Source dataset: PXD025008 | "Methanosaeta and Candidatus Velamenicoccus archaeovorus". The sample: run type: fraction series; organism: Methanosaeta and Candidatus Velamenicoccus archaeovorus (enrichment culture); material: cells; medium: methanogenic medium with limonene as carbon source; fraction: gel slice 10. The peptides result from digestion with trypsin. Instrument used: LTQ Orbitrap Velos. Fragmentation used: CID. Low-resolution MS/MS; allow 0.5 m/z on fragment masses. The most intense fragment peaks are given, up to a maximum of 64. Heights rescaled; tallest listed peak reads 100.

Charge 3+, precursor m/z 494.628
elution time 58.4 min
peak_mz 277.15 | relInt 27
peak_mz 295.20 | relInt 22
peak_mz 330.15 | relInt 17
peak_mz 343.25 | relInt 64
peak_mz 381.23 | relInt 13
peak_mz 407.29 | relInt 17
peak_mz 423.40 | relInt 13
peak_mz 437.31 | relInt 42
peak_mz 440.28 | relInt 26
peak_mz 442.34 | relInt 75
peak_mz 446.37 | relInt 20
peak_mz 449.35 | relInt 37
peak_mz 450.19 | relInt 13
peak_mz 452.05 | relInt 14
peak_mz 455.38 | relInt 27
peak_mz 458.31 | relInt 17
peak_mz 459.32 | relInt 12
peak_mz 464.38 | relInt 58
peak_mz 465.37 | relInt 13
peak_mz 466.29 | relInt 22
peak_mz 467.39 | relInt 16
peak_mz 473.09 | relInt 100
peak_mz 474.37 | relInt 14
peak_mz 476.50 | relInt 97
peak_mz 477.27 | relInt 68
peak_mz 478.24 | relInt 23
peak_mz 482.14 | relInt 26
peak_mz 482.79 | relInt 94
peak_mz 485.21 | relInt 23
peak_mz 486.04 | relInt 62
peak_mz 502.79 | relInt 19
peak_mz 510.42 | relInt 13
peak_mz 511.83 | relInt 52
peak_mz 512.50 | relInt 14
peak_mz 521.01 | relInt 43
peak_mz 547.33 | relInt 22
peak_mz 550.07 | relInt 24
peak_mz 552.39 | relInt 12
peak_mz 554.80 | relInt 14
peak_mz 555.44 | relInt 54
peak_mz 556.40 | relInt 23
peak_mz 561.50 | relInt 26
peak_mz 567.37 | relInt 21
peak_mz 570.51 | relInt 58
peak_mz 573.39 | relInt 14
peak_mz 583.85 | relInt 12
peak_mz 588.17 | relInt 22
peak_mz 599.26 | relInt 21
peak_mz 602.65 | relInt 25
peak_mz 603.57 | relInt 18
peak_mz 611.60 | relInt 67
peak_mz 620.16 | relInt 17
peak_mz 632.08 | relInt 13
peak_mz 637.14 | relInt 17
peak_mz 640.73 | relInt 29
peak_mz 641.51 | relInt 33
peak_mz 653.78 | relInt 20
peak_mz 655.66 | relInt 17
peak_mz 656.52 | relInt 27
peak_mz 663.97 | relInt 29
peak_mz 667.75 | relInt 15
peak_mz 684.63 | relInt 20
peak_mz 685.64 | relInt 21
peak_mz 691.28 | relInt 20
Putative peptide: ELQTIQLTLVPAR
Probability: 99%
Modifications: none; Formula: C66H116N18O20; Calculated mass: 1480.8613 Da; Cleavages seen: 5 of 12
Peak assignments:
y3 343.25
y4 442.34
y8^2 449.35
b8^2 464.38
b9^2 521.01
y5 555.44
b10^2 570.51
y6 656.52